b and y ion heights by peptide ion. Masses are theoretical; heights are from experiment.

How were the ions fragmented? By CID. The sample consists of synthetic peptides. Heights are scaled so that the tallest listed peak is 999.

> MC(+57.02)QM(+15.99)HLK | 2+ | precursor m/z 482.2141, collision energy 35
    MZ=832.380, y=474, assignment=y6
    MZ=817.315, y=627, assignment=b6
    MZ=704.231, y=422, assignment=b5
    MZ=672.350, y=999, assignment=y5
    MZ=567.172, y=204, assignment=b4
    MZ=544.291, y=214, assignment=y4
    MZ=420.137, y=299, assignment=b3
    MZ=416.694, y=951, assignment=y6 2+
    MZ=409.161, y=82, assignment=b6 2+
    MZ=397.256, y=370, assignment=y3
    MZ=352.619, y=85, assignment=b5 2+
    MZ=292.078, y=759, assignment=b2
    MZ=260.197, y=428, assignment=y2
    MZ=147.113, y=168, assignment=y1

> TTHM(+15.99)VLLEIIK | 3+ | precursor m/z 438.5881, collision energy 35
    MZ=1054.560, y=5, assignment=b9
    MZ=974.595, y=2, assignment=y8
    MZ=941.476, y=12, assignment=b8
    MZ=827.560, y=5, assignment=y7
    MZ=812.433, y=13, assignment=b7
    MZ=728.492, y=134, assignment=y6
    MZ=699.349, y=96, assignment=b6
    MZ=615.408, y=999, assignment=y5
    MZ=606.855, y=137, assignment=y10 2+
    MZ=586.265, y=196, assignment=b5
    MZ=584.326, y=29, assignment=b10 2+
    MZ=556.331, y=162, assignment=y9 2+
    MZ=527.784, y=74, assignment=b9 2+
    MZ=502.324, y=347, assignment=y4
    MZ=487.801, y=55, assignment=y8 2+
    MZ=487.197, y=55, assignment=b4
    MZ=471.242, y=46, assignment=b8 2+
    MZ=414.284, y=31, assignment=y7 2+
    MZ=406.720, y=96, assignment=b7 2+
    MZ=373.281, y=119, assignment=y3
    MZ=364.749, y=71, assignment=y6 2+
    MZ=350.178, y=330, assignment=b6 2+
    MZ=340.162, y=34, assignment=b3
    MZ=308.207, y=135, assignment=y5 2+
    MZ=293.636, y=99, assignment=b5 2+
    MZ=260.197, y=37, assignment=y2
    MZ=251.665, y=9, assignment=y4 2+
    MZ=244.102, y=15, assignment=b4 2+
    MZ=203.103, y=17, assignment=b2
    MZ=187.144, y=23, assignment=y3 2+
    MZ=147.113, y=42, assignment=y1

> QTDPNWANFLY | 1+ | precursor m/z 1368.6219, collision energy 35
    MZ=1240.563, y=4, assignment=y10
    MZ=1187.548, y=999, assignment=b10
    MZ=1139.516, y=95, assignment=y9
    MZ=1074.464, y=370, assignment=b9
    MZ=1024.489, y=499, assignment=y8
    MZ=927.436, y=118, assignment=y7
    MZ=927.396, y=118, assignment=b8
    MZ=813.393, y=211, assignment=y6
    MZ=813.353, y=211, assignment=b7
    MZ=742.315, y=109, assignment=b6
    MZ=627.314, y=3, assignment=y5
    MZ=556.277, y=14, assignment=y4
    MZ=556.236, y=14, assignment=b5
    MZ=442.234, y=1, assignment=y3
    MZ=442.193, y=1, assignment=b4

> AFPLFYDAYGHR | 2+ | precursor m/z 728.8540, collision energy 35
    MZ=1282.589, y=95, assignment=b11
    MZ=1238.595, y=398, assignment=y10
    MZ=1145.530, y=47, assignment=b10
    MZ=1141.542, y=150, assignment=y9
    MZ=1088.509, y=120, assignment=b9
    MZ=1028.458, y=827, assignment=y8
    MZ=925.445, y=85, assignment=b8
    MZ=881.390, y=999, assignment=y7
    MZ=854.408, y=129, assignment=b7
    MZ=739.381, y=98, assignment=b6
    MZ=718.327, y=400, assignment=y6
    MZ=693.336, y=256, assignment=y11 2+
    MZ=641.798, y=16, assignment=b11 2+
    MZ=603.300, y=463, assignment=y5
    MZ=576.318, y=314, assignment=b5
    MZ=571.275, y=73, assignment=y9 2+
    MZ=532.263, y=257, assignment=y4
    MZ=514.733, y=264, assignment=y8 2+
    MZ=441.199, y=10, assignment=y7 2+
    MZ=429.250, y=191, assignment=b4
    MZ=369.199, y=260, assignment=y3
    MZ=316.166, y=124, assignment=b3
    MZ=312.178, y=68, assignment=y2
    MZ=219.113, y=36, assignment=b2

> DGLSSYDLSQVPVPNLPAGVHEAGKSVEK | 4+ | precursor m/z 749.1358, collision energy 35
    MZ=1458.711, y=3, assignment=b14
    MZ=1361.658, y=56, assignment=b13
    MZ=1354.698, y=1, assignment=y26 2+
    MZ=1311.182, y=3, assignment=y25 2+
    MZ=1308.691, y=3, assignment=y13
    MZ=1262.590, y=6, assignment=b12
    MZ=1211.638, y=3, assignment=y12
    MZ=1202.593, y=5, assignment=b24 2+
    MZ=1186.134, y=6, assignment=y23 2+
    MZ=1174.082, y=3, assignment=b23 2+
    MZ=1165.537, y=296, assignment=b11
    MZ=1140.601, y=12, assignment=y11
    MZ=1138.563, y=6, assignment=b22 2+
    MZ=1128.621, y=9, assignment=y22 2+
    MZ=1083.579, y=8, assignment=y10
    MZ=1072.079, y=7, assignment=y21 2+
    MZ=1066.469, y=347, assignment=b10
    MZ=1028.563, y=14, assignment=y20 2+
    MZ=984.511, y=28, assignment=y9
    MZ=964.534, y=89, assignment=y19 2+
    MZ=960.170, y=9, assignment=y28 3+
    MZ=938.410, y=30, assignment=b9
    MZ=906.796, y=53, assignment=b27 3+
    MZ=903.468, y=225, assignment=y26 3+
    MZ=874.457, y=53, assignment=y25 3+
    MZ=866.473, y=91, assignment=y17 2+
    MZ=851.378, y=116, assignment=b8
    MZ=847.452, y=18, assignment=y8
    MZ=844.763, y=29, assignment=b25 3+
    MZ=816.939, y=999, assignment=y16 2+
    MZ=768.412, y=12, assignment=y15 2+
    MZ=752.750, y=1, assignment=y22 3+
    MZ=738.294, y=60, assignment=b7
    MZ=718.409, y=91, assignment=y7
    MZ=711.391, y=31, assignment=y14 2+
    MZ=654.849, y=75, assignment=y13 2+
    MZ=647.372, y=29, assignment=y6
    MZ=623.267, y=46, assignment=b6
    MZ=610.335, y=846, assignment=y18 3+
    MZ=606.323, y=29, assignment=y12 2+
    MZ=590.351, y=28, assignment=y5
    MZ=544.962, y=620, assignment=y16 3+
    MZ=542.293, y=25, assignment=y10 2+
    MZ=492.759, y=16, assignment=y9 2+
    MZ=474.596, y=14, assignment=y14 3+
    MZ=462.256, y=6, assignment=y4
    MZ=460.204, y=21, assignment=b5
    MZ=436.902, y=17, assignment=y13 3+
    MZ=424.230, y=12, assignment=y8 2+
    MZ=404.551, y=7, assignment=y12 3+
    MZ=375.224, y=14, assignment=y3
    MZ=373.172, y=51, assignment=b4
    MZ=361.865, y=3, assignment=y10 3+
    MZ=324.190, y=1, assignment=y6 2+
    MZ=286.140, y=14, assignment=b3
    MZ=283.156, y=3, assignment=y8 3+
    MZ=276.155, y=12, assignment=y2
    MZ=240.141, y=1, assignment=y7 3+
    MZ=216.462, y=3, assignment=y6 3+

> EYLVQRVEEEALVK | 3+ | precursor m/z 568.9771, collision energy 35
    MZ=1017.536, y=1, assignment=b8
    MZ=916.499, y=19, assignment=y8
    MZ=888.494, y=1, assignment=b7
    MZ=817.430, y=103, assignment=y7
    MZ=789.425, y=47, assignment=b6
    MZ=788.441, y=64, assignment=y13 2+
    MZ=779.909, y=15, assignment=b13 2+
    MZ=730.375, y=4, assignment=b12 2+
    MZ=706.909, y=149, assignment=y12 2+
    MZ=688.388, y=107, assignment=y6
    MZ=650.367, y=411, assignment=y11 2+
    MZ=638.314, y=2, assignment=b10 2+
    MZ=633.324, y=21, assignment=b5
    MZ=600.833, y=999, assignment=y10 2+
    MZ=559.345, y=42, assignment=y5
    MZ=536.803, y=205, assignment=y9 2+
    MZ=509.272, y=12, assignment=b8 2+
    MZ=505.266, y=12, assignment=b4
    MZ=458.753, y=16, assignment=y8 2+
    MZ=444.751, y=8, assignment=b7 2+
    MZ=430.302, y=22, assignment=y4
    MZ=409.219, y=11, assignment=y7 2+
    MZ=406.197, y=11, assignment=b3
    MZ=395.216, y=2, assignment=b6 2+
    MZ=359.265, y=15, assignment=y3
    MZ=344.697, y=5, assignment=y6 2+
    MZ=293.113, y=15, assignment=b2
    MZ=280.176, y=1, assignment=y5 2+
    MZ=246.181, y=14, assignment=y2
    MZ=180.136, y=1, assignment=y3 2+

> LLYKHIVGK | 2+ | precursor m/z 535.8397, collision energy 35
    MZ=957.588, y=31, assignment=y8
    MZ=924.567, y=114, assignment=b8
    MZ=867.545, y=493, assignment=b7
    MZ=844.504, y=872, assignment=y7
    MZ=768.477, y=232, assignment=b6
    MZ=681.441, y=298, assignment=y6
    MZ=655.393, y=37, assignment=b5
    MZ=553.346, y=588, assignment=y5
    MZ=518.334, y=316, assignment=b4
    MZ=479.298, y=360, assignment=y8 2+
    MZ=462.787, y=34, assignment=b8 2+
    MZ=434.276, y=40, assignment=b7 2+
    MZ=422.756, y=999, assignment=y7 2+
    MZ=416.287, y=112, assignment=y4
    MZ=390.239, y=100, assignment=b3
    MZ=384.742, y=21, assignment=b6 2+
    MZ=341.224, y=18, assignment=y6 2+
    MZ=328.200, y=2, assignment=b5 2+
    MZ=303.203, y=217, assignment=y3
    MZ=277.176, y=22, assignment=y5 2+
    MZ=227.175, y=237, assignment=b2
    MZ=208.647, y=2, assignment=y4 2+
    MZ=204.134, y=222, assignment=y2

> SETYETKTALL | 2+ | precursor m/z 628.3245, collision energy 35
    MZ=1124.547, y=265, assignment=b10
    MZ=1039.567, y=238, assignment=y9
    MZ=1011.463, y=448, assignment=b9
    MZ=940.426, y=55, assignment=b8
    MZ=938.519, y=196, assignment=y8
    MZ=839.378, y=120, assignment=b7
    MZ=775.456, y=272, assignment=y7
    MZ=711.283, y=167, assignment=b6
    MZ=646.413, y=260, assignment=y6
    MZ=610.235, y=371, assignment=b5
    MZ=562.777, y=999, assignment=b10 2+
    MZ=545.366, y=235, assignment=y5
    MZ=520.287, y=224, assignment=y9 2+
    MZ=506.235, y=97, assignment=b9 2+
    MZ=481.193, y=63, assignment=b4
    MZ=470.717, y=9, assignment=b8 2+
    MZ=420.193, y=1, assignment=b7 2+
    MZ=417.271, y=63, assignment=y4
    MZ=323.710, y=5, assignment=y6 2+
    MZ=318.130, y=80, assignment=b3
    MZ=316.223, y=8, assignment=y3
    MZ=273.186, y=4, assignment=y5 2+
    MZ=245.186, y=175, assignment=y2
    MZ=217.082, y=84, assignment=b2

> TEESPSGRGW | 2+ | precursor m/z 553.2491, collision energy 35
    MZ=1004.443, y=3, assignment=y9
    MZ=901.401, y=58, assignment=b9
    MZ=875.401, y=637, assignment=y8
    MZ=844.380, y=63, assignment=b8
    MZ=746.358, y=501, assignment=y7
    MZ=688.278, y=9, assignment=b7
    MZ=659.326, y=999, assignment=y6
    MZ=631.257, y=28, assignment=b6
    MZ=562.273, y=61, assignment=y5
    MZ=544.225, y=560, assignment=b5
    MZ=502.725, y=15, assignment=y9 2+
    MZ=475.241, y=93, assignment=y4
    MZ=451.204, y=23, assignment=b9 2+
    MZ=447.172, y=343, assignment=b4
    MZ=438.204, y=72, assignment=y8 2+
    MZ=422.693, y=6, assignment=b8 2+
    MZ=418.220, y=21, assignment=y3
    MZ=373.683, y=19, assignment=y7 2+
    MZ=360.140, y=186, assignment=b3
    MZ=330.167, y=112, assignment=y6 2+
    MZ=262.119, y=42, assignment=y2
    MZ=231.098, y=446, assignment=b2
    MZ=205.097, y=42, assignment=y1

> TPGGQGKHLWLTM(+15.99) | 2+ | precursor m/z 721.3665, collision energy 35
    MZ=1340.678, y=1, assignment=y12
    MZ=1276.680, y=35, assignment=b12
    MZ=1243.625, y=52, assignment=y11
    MZ=1186.604, y=33, assignment=y10
    MZ=1175.632, y=365, assignment=b11
    MZ=1129.582, y=13, assignment=y9
    MZ=1062.548, y=346, assignment=b10
    MZ=1001.524, y=124, assignment=y8
    MZ=944.502, y=20, assignment=y7
    MZ=876.469, y=340, assignment=b9
    MZ=816.407, y=118, assignment=y6
    MZ=763.385, y=19, assignment=b8
    MZ=679.348, y=117, assignment=y5
    MZ=670.843, y=239, assignment=y12 2+
    MZ=638.844, y=999, assignment=b12 2+
    MZ=626.326, y=148, assignment=b7
    MZ=622.316, y=808, assignment=y11 2+
    MZ=593.805, y=138, assignment=y10 2+
    MZ=588.320, y=496, assignment=b11 2+
    MZ=566.264, y=259, assignment=y4
    MZ=565.295, y=15, assignment=y9 2+
    MZ=531.778, y=125, assignment=b10 2+
    MZ=501.266, y=12, assignment=y8 2+
    MZ=498.231, y=12, assignment=b6
    MZ=441.209, y=33, assignment=b5
    MZ=438.738, y=7, assignment=b9 2+
    MZ=408.707, y=11, assignment=y6 2+
    MZ=382.196, y=17, assignment=b8 2+
    MZ=380.185, y=144, assignment=y3
    MZ=313.151, y=16, assignment=b4
    MZ=267.101, y=260, assignment=y2
    MZ=256.129, y=12, assignment=b3

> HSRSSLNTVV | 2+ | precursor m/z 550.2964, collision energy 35
    MZ=982.506, y=9, assignment=b9
    MZ=962.527, y=30, assignment=y9
    MZ=883.438, y=28, assignment=b8
    MZ=875.495, y=13, assignment=y8
    MZ=782.390, y=27, assignment=b7
    MZ=719.393, y=1, assignment=y7
    MZ=668.347, y=26, assignment=b6
    MZ=555.263, y=1, assignment=b5
    MZ=491.757, y=999, assignment=b9 2+
    MZ=481.767, y=3, assignment=y9 2+
    MZ=442.223, y=398, assignment=b8 2+
    MZ=438.251, y=2, assignment=y8 2+
    MZ=432.245, y=5, assignment=y4
    MZ=391.699, y=25, assignment=b7 2+
    MZ=381.199, y=4, assignment=b3
    MZ=334.677, y=3, assignment=b6 2+
    MZ=318.202, y=4, assignment=y3
    MZ=278.135, y=1, assignment=b5 2+
    MZ=225.098, y=7, assignment=b2
    MZ=217.155, y=14, assignment=y2

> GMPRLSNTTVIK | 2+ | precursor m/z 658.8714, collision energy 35
    MZ=1170.630, y=616, assignment=b11
    MZ=1128.674, y=41, assignment=y10
    MZ=1057.546, y=999, assignment=b10
    MZ=1031.621, y=6, assignment=y9
    MZ=958.477, y=226, assignment=b9
    MZ=875.520, y=76, assignment=y8
    MZ=857.430, y=70, assignment=b8
    MZ=762.436, y=38, assignment=y7
    MZ=756.382, y=85, assignment=b7
    MZ=675.404, y=23, assignment=y6
    MZ=642.339, y=63, assignment=b6
    MZ=630.361, y=39, assignment=y11 2+
    MZ=585.819, y=42, assignment=b11 2+
    MZ=564.840, y=179, assignment=y10 2+
    MZ=561.361, y=31, assignment=y5
    MZ=555.307, y=58, assignment=b5
    MZ=529.277, y=108, assignment=b10 2+
    MZ=516.314, y=6, assignment=y9 2+
    MZ=479.742, y=54, assignment=b9 2+
    MZ=460.313, y=54, assignment=y4
    MZ=442.223, y=68, assignment=b4
    MZ=438.263, y=6, assignment=y8 2+
    MZ=429.219, y=13, assignment=b8 2+
    MZ=378.695, y=1, assignment=b7 2+
    MZ=359.265, y=51, assignment=y3
    MZ=338.205, y=2, assignment=y6 2+
    MZ=321.673, y=1, assignment=b6 2+
    MZ=286.122, y=19, assignment=b3
    MZ=260.197, y=199, assignment=y2
    MZ=189.069, y=2, assignment=b2